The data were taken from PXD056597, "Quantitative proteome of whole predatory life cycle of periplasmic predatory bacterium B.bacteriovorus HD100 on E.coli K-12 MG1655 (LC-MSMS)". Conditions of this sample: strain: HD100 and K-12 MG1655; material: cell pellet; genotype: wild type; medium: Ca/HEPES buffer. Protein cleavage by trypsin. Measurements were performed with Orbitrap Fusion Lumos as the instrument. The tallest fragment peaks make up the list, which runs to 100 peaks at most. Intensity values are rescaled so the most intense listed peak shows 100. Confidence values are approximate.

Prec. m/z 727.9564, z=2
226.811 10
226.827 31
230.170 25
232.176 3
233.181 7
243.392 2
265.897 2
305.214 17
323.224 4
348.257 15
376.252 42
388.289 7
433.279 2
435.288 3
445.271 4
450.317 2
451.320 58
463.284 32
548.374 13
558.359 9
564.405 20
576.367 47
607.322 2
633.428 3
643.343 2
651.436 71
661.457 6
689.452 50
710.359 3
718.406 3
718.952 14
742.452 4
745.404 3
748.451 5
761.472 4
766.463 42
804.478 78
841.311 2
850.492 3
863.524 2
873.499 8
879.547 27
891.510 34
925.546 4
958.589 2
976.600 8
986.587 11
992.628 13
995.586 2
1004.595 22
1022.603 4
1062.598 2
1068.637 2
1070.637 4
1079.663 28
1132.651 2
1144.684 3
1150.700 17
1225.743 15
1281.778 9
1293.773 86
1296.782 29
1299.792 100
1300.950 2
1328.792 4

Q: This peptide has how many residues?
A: The peptide has 8 residues.

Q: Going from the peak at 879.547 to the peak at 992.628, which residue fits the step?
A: The gap equals 113.081 and corresponds to leucine or isoleucine (L/I), which has a residue mass of 113.084.

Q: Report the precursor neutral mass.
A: The calculation (m/z − 1.00728) × 2 returns 1453.898 Da.

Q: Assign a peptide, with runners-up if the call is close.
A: [TMTpro]-ASLIDSLK[TMTpro]
Probability correct: 0.99

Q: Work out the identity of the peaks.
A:
  305.214 cleaved tag
  348.257 a1
  376.252 b1
  435.288 a2
  445.271 b2-H2O
  451.320 y1
  463.284 b2
  548.374 a3
  558.359 b3-H2O
  564.405 y2
  576.367 b3
  633.428 y3-H2O
  651.436 y3
  661.457 a4
  689.452 b4
  718.952 p-H2O²⁺
  748.451 y4-H2O
  766.463 y4
  804.478 b5
  873.499 b6-H2O
  879.547 y5
  891.510 b6
  976.600 a7
  986.587 b7-H2O
  992.628 y6
  1004.595 b7
  1079.663 y7